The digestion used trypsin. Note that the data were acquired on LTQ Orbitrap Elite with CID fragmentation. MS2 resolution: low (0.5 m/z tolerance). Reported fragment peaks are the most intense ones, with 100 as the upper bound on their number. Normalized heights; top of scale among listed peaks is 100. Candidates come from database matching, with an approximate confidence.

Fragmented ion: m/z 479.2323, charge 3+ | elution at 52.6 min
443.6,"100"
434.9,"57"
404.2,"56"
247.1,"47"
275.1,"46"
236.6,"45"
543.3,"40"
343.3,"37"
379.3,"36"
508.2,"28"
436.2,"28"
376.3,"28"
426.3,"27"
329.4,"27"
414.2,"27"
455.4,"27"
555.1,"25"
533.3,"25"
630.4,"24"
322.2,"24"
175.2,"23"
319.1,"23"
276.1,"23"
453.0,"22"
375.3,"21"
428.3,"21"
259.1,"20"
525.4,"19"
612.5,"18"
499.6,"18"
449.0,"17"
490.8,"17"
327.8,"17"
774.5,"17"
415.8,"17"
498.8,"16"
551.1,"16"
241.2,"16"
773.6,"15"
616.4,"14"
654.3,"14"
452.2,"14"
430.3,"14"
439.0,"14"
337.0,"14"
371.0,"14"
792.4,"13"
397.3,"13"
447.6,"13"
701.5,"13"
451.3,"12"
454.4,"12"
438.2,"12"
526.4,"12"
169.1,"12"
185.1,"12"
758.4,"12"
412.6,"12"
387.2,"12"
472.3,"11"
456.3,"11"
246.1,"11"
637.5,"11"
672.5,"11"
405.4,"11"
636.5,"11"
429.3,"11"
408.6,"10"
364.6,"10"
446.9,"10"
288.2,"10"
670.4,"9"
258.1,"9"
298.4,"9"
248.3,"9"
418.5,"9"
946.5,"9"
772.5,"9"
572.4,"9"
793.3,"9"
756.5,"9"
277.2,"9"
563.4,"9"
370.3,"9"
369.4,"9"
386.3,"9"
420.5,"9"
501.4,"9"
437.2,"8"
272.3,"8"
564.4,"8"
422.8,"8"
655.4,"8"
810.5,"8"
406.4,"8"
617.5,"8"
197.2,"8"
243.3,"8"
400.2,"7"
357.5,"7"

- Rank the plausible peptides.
  - EYEEQNK(+43.01)PVTR	probable

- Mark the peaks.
  175.2 y1, 375.3 y3, 472.3 y4, 236.6 y4++, 322.2 y5++, 379.3 y6++, 443.6 y7++, 551.1 b4, 397.3 b6++, 275.1 b2-H2O, 404.2 b3-H2O, 405.4 b3-H2O isotope

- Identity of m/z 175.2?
  m/z 175.2 represents y1, namely the last residue (R), charge 1+.

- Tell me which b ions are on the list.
  b4 and b6.